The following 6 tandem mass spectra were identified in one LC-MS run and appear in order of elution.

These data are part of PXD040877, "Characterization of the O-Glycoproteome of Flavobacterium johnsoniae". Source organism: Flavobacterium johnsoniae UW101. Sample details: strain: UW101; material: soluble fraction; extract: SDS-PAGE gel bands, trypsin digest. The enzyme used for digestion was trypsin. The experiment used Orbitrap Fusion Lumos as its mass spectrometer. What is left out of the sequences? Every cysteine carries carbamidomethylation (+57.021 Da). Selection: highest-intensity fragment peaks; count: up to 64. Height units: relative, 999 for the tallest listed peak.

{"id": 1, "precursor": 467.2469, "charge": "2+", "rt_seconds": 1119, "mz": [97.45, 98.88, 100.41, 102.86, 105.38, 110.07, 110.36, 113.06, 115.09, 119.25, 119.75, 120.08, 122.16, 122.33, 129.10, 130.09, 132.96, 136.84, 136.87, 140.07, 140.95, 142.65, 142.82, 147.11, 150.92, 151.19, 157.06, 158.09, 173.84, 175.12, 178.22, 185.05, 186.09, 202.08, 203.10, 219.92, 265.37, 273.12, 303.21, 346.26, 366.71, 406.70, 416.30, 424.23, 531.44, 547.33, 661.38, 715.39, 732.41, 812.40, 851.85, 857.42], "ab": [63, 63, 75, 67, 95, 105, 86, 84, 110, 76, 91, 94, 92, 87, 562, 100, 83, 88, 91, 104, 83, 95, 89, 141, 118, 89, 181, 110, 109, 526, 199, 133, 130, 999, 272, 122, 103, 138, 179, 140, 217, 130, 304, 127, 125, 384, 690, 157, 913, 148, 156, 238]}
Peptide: SNANMLKR
Estimated probability: 99%
Explained intensity: 50%; Backbone bonds with an ion: 6 of 7; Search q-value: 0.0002; Precursor neutral mass: 932.479 Da; Residues the ladder does not order: S1-N2
Peaks accounted for: [(202.08, "b2"), (732.41, "y6"), (661.38, "y5"), (175.12, "y1"), (547.33, "y4"), (416.30, "y3"), (366.71, "y6 2+"), (303.21, "y2"), (715.39, "y6-NH3"), (273.12, "b3"), (185.05, "b2-NH3"), (186.09, "internal NA"), (158.09, "y1-NH3")]

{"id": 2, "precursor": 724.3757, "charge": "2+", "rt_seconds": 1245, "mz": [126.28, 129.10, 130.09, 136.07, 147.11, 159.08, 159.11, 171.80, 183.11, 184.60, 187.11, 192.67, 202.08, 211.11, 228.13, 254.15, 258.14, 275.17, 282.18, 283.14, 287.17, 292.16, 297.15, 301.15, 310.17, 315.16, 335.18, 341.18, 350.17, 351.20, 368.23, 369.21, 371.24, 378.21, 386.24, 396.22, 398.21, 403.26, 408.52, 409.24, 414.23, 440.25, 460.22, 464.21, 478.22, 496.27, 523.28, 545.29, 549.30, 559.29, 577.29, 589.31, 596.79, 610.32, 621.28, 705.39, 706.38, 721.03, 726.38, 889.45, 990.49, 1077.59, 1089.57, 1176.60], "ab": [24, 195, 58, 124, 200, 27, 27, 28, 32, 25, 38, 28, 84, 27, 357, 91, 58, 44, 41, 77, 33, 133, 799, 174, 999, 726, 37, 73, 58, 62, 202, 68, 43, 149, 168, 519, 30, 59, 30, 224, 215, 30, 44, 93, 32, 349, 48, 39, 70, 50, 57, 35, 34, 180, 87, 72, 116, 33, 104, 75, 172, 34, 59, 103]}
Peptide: GTLSVTYHADKQK
Estimated probability: 99%
Explained intensity: 20%; Backbone bonds with an ion: 9 of 12; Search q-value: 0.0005; Precursor neutral mass: 1446.737 Da; Residues the ladder does not order: G1-T2, H8-D10
Peaks accounted for: [(147.11, "y1"), (129.10, "y1-H2O"), (990.49, "y8"), (386.24, "y3-NH3"), (136.07, "imm(Y)"), (726.38, "y6"), (1176.60, "y10"), (254.15, "b3-H2O"), (889.45, "y7"), (341.18, "b4-H2O"), (403.26, "y3"), (1089.57, "y9"), (130.09, "y1-NH3"), (258.14, "y2-NH3"), (275.17, "y2"), (545.29, "y9 2+"), (440.25, "b5-H2O"), (159.08, "b2")]

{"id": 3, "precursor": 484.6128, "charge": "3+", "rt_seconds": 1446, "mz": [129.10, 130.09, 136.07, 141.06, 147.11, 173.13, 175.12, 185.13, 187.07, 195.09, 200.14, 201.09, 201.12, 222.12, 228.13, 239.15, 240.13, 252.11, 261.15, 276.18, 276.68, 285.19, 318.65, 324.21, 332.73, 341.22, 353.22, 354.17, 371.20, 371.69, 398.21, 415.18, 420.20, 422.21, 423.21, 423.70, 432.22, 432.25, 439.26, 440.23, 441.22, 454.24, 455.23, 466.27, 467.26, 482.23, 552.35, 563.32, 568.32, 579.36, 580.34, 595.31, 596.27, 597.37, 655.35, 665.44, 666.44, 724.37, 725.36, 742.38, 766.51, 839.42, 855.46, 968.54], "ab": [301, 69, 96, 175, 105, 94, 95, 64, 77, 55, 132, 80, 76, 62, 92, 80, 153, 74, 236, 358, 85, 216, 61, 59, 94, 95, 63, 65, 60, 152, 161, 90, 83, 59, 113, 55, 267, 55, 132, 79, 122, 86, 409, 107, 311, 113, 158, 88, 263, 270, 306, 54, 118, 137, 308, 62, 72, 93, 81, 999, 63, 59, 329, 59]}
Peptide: QKNILISSLGHNK
Estimated probability: 99%
Explained intensity: 62%; Backbone bonds with an ion: 10 of 12; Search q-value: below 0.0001; Precursor neutral mass: 1450.817 Da; Residues the ladder does not order: Q1-N3
Peaks accounted for: [(742.38, "y7"), (455.23, "y4"), (855.46, "y8"), (467.26, "b4-NH3"), (655.35, "y6"), (580.34, "b5-NH3"), (129.10, "y1-H2O"), (579.36, "b5-H2O"), (568.32, "y5"), (261.15, "y2"), (398.21, "y3"), (240.13, "b2-NH3"), (371.69, "y7 2+"), (597.37, "b5"), (200.14, "internal NI-CO"), (466.27, "b4-H2O"), (147.11, "y1"), (341.22, "internal NIL"), (173.13, "internal IS-CO"), (724.37, "y7-H2O"), (228.13, "internal NI"), (725.36, "y7-NH3"), (239.15, "b2-H2O"), (201.12, "internal IS"), (252.11, "internal HN"), (130.09, "y1-NH3"), (354.17, "b3-NH3"), (371.20, "b3"), (968.54, "y9"), (422.21, "internal LGHN"), (195.09, "internal GH")]

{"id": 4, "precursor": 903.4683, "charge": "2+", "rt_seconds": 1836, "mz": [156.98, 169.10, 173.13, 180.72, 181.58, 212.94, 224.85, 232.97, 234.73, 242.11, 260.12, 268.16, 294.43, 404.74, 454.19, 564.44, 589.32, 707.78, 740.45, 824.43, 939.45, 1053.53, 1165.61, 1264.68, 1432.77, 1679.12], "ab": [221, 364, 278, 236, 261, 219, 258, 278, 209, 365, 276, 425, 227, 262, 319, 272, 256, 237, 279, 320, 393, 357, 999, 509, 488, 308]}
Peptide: TSANPAVLLDNSSFNKK
Estimated probability: 90%
Explained intensity: 52%; Backbone bonds with an ion: 6 of 16; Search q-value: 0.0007; Precursor neutral mass: 1804.922 Da; Residues the ladder does not order: T1-A3, P5-A6, N11-K17
Peaks accounted for: [(1165.61, "y10"), (1264.68, "y11"), (1432.77, "y13"), (268.16, "internal PAV"), (939.45, "y8"), (242.11, "b3-H2O"), (169.10, "internal PA"), (824.43, "y7"), (454.19, "b5-NH3"), (260.12, "b3")]

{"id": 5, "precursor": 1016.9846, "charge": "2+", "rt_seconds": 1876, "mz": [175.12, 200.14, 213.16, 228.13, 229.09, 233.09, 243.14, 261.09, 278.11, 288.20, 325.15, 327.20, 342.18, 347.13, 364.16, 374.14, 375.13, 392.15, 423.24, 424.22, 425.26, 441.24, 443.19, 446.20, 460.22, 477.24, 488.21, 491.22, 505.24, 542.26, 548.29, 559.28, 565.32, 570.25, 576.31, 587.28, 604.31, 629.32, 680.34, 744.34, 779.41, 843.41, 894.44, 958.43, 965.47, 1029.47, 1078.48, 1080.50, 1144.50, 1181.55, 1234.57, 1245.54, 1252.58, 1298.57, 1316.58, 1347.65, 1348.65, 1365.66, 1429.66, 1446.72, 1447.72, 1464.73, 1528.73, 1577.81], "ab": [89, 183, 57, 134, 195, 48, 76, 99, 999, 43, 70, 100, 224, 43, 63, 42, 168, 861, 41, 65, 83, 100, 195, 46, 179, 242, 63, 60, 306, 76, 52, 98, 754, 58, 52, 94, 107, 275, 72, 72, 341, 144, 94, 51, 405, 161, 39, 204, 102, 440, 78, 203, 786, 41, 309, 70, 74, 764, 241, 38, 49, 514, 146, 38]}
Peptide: YNNIVIATDADVDGM[+15.9949]HIR
Estimated probability: 99%
Explained intensity: 83%; Backbone bonds with an ion: 15 of 17; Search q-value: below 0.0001; Precursor neutral mass: 2031.955 Da; Residues the ladder does not order: Y1-N2, G14-M15
Peaks accounted for: [(278.11, "b2"), (392.15, "b3"), (1252.58, "y12-CH4SO"), (1365.66, "y13-CH4SO"), (565.32, "y5-CH4SO"), (1464.73, "y14-CH4SO"), (1181.55, "y11-CH4SO"), (965.47, "y9-CH4SO"), (779.41, "y7-CH4SO"), (1316.58, "y12"), (505.24, "b4"), (629.32, "y5"), (477.24, "a4"), (1429.66, "y13"), (342.18, "internal NNI"), (1080.50, "y10-CH4SO"), (1245.54, "y11"), (375.13, "b3-NH3"), (1029.47, "y9"), (1528.73, "y14"), (843.41, "y7"), (604.31, "b5"), (1144.50, "y10"), (441.24, "internal NNIV"), (327.20, "internal NIV"), (261.09, "b2-NH3"), (894.44, "y8-CH4SO"), (587.28, "b5-NH3"), (175.12, "y1"), (425.26, "y3"), (680.34, "y6-CH4SO"), (744.34, "y6"), (488.21, "b4-NH3"), (364.16, "a3"), (576.31, "a5"), (958.43, "y8"), (288.20, "y2"), (374.14, "b3-H2O"), (1298.57, "y12-H2O"), (1577.81, "y15-CH4SO")]

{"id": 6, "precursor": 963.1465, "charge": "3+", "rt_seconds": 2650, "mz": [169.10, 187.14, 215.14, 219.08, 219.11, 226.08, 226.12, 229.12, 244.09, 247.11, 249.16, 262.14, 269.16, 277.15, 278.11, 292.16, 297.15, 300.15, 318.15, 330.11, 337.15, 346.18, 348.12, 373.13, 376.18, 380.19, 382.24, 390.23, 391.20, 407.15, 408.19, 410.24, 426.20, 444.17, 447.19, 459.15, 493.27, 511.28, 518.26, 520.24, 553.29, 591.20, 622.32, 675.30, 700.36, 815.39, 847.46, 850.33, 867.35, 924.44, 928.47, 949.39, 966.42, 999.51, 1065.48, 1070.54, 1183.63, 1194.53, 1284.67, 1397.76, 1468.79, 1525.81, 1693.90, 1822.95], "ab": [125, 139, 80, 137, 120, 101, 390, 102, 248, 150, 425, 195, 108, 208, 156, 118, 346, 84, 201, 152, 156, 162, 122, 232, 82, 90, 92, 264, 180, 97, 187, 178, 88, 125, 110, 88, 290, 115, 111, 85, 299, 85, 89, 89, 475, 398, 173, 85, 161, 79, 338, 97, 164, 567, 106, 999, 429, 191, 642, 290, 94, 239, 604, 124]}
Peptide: LYNEEAM[+15.9949]VVEPAGALTIAALDFYKDK
Estimated probability: 99%
Explained intensity: 88%; Backbone bonds with an ion: 20 of 25; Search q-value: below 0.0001; Precursor neutral mass: 2886.418 Da; Residues the ladder does not order: L1-Y2, E5-M7, P11-A12, D25-K26
Peaks accounted for: [(1070.54, "y9"), (1284.67, "y11"), (1693.90, "y16"), (999.51, "y8"), (700.36, "y5"), (1183.63, "y10"), (249.16, "a2"), (815.39, "y6"), (226.12, "internal PAG"), (297.15, "internal PAGA"), (928.47, "y7"), (553.29, "y4"), (1397.76, "y12"), (390.23, "y3"), (244.09, "internal NE"), (1525.81, "y14"), (373.13, "internal NEE"), (277.15, "b2"), (318.15, "internal AM[+15.9949]V"), (262.14, "y2"), (1194.53, "b10"), (391.20, "b3"), (410.24, "internal PAGAL"), (847.46, "y16 2+"), (966.42, "b8"), (346.18, "internal M[+15.9949]VV"), (867.35, "b7"), (278.11, "internal YN"), (330.11, "internal EAM[+15.9949]-H2O"), (247.11, "internal M[+15.9949]V"), (187.14, "internal LT-CO"), (219.08, "internal AM[+15.9949]"), (169.10, "internal PA"), (444.17, "internal NEEA"), (1822.95, "y17"), (348.12, "internal EAM[+15.9949]"), (219.11, "internal M[+15.9949]V-CO"), (292.16, "internal YK"), (511.28, "internal PAGALT"), (447.19, "internal EAM[+15.9949]V"), (1065.48, "b9"), (229.12, "internal VE"), (226.08, "internal NE-H2O"), (949.39, "b8-NH3"), (407.15, "internal YNE"), (1468.79, "y13"), (850.33, "b7-NH3"), (520.24, "b4"), (300.15, "internal ALD"), (376.18, "internal LDF"), (215.14, "internal LT")]